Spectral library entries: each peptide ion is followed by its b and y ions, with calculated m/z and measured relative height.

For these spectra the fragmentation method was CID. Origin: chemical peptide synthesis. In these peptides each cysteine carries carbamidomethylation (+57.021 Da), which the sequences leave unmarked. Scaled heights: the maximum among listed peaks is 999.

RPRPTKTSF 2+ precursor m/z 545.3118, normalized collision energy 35
Mz 166.086 Int 248 "y(1)"
Mz 253.118 Int 137 "y(2)"
Mz 254.161 Int 65 "b(2)"
Mz 292.158 Int 19 "y(5)^2+"
Mz 354.166 Int 25 "y(3)"
Mz 368.732 Int 53 "b(6)^2+"
Mz 410.262 Int 43 "b(3)"
Mz 418.735 Int 92 "y(7)^2+"
Mz 419.256 Int 93 "b(7)^2+"
Mz 462.772 Int 999 "b(8)^2+"
Mz 467.261 Int 53 "y(8)^2+"
Mz 482.261 Int 67 "y(4)"
Mz 507.315 Int 85 "b(4)"
Mz 583.309 Int 46 "y(5)"
Mz 608.363 Int 62 "b(5)"
Mz 680.361 Int 28 "y(6)"
Mz 836.462 Int 89 "y(7)"
Mz 837.505 Int 136 "b(7)"
Mz 924.537 Int 159 "b(8)"
Mz 933.515 Int 14 "y(8)"

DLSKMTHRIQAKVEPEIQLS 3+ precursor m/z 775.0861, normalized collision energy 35
Mz 219.134 Int 7 "y(2)"
Mz 222.626 Int 2 "b(4)^2+"
Mz 229.118 Int 10 "b(2)"
Mz 288.147 Int 3 "b(5)^2+"
Mz 316.150 Int 15 "b(3)"
Mz 347.193 Int 26 "y(3)"
Mz 407.200 Int 7 "b(7)^2+"
Mz 444.245 Int 17 "b(4)"
Mz 460.277 Int 20 "y(4)"
Mz 485.250 Int 34 "b(8)^2+"
Mz 541.792 Int 71 "b(9)^2+"
Mz 557.311 Int 57 "y(10)^2+"
Mz 575.286 Int 31 "b(5)"
Mz 589.319 Int 25 "y(5)"
Mz 605.822 Int 40 "b(10)^2+"
Mz 621.340 Int 55 "y(11)^2+"
Mz 641.340 Int 68 "b(11)^2+"
Mz 676.333 Int 41 "b(6)"
Mz 686.372 Int 119 "y(6)"
Mz 705.388 Int 101 "b(12)^2+"
Mz 754.922 Int 133 "b(13)^2+"
Mz 813.392 Int 31 "b(7)"
Mz 815.415 Int 45 "y(7)"
Mz 819.443 Int 236 "b(14)^2+"
Mz 824.462 Int 54 "y(14)^2+"
Mz 867.970 Int 54 "b(15)^2+"
Mz 874.986 Int 248 "y(15)^2+"
Mz 914.483 Int 56 "y(8)"
Mz 932.491 Int 328 "b(16)^2+"
Mz 940.507 Int 173 "y(16)^2+"
Mz 969.493 Int 37 "b(8)"
Mz 989.033 Int 912 "b(17)^2+"
Mz 1004.554 Int 53 "y(17)^2+"
Mz 1042.578 Int 25 "y(9)"
Mz 1048.070 Int 56 "y(18)^2+"
Mz 1053.062 Int 999 "b(18)^2+"
Mz 1082.578 Int 23 "b(9)"
Mz 1104.612 Int 20 "y(19)^2+"
Mz 1109.604 Int 41 "b(19)^2+"
Mz 1113.615 Int 17 "y(10)"
Mz 1210.636 Int 12 "b(10)"
Mz 1241.674 Int 14 "y(11)"
Mz 1281.673 Int 16 "b(11)"
Mz 1354.758 Int 4 "y(12)"
Mz 1409.768 Int 3 "b(12)"
Mz 1510.859 Int 1 "y(13)"
Mz 1637.879 Int 1 "b(14)"

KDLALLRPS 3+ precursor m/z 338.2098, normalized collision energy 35
Mz 106.050 Int 3 "y(1)"
Mz 179.110 Int 1 "b(3)^2+"
Mz 180.106 Int 2 "y(3)^2+"
Mz 203.103 Int 95 "y(2)"
Mz 214.629 Int 36 "b(4)^2+"
Mz 236.648 Int 297 "y(4)^2+"
Mz 244.129 Int 11 "b(2)"
Mz 271.171 Int 156 "b(5)^2+"
Mz 293.190 Int 290 "y(5)^2+"
Mz 327.713 Int 143 "b(6)^2+"
Mz 328.708 Int 26 "y(6)^2+"
Mz 357.213 Int 80 "b(3)"
Mz 359.204 Int 406 "y(3)"
Mz 385.250 Int 2 "y(7)^2+"
Mz 405.763 Int 172 "b(7)^2+"
Mz 428.250 Int 919 "b(4)"
Mz 442.764 Int 5 "y(8)^2+"
Mz 454.290 Int 18 "b(8)^2+"
Mz 472.288 Int 999 "y(4)"
Mz 541.334 Int 387 "b(5)"
Mz 585.372 Int 90 "y(5)"
Mz 654.419 Int 1 "b(6)"
Mz 656.409 Int 1 "y(6)"